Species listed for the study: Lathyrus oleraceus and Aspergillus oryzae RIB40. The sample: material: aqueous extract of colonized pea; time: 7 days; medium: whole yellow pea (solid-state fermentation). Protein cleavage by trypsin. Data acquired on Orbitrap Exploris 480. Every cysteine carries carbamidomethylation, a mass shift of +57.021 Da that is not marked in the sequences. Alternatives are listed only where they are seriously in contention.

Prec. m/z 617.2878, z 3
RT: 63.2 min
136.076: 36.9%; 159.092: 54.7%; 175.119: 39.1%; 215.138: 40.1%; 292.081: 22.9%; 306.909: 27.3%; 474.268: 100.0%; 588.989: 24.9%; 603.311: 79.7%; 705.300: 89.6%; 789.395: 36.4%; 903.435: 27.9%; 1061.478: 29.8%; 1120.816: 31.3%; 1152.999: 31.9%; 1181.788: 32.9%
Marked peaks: 175.119 is y1, 474.268 is y4, 603.311 is y5, 789.395 is y6, 903.435 is y7, 705.300 is b6, 1061.478 is b9, 136.076 is immonium Y, 159.092 is immonium W
Sequence: HFAAYDLENWEGIER
ID confidence: high, 90%
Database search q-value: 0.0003
From protein: Probable exo-1,4-beta-xylosidase bxlB (bxlB, Q2TYT2)
Residues: 227-241
Protein's organism: Aspergillus oryzae
Neutral mass: 1848.842 Da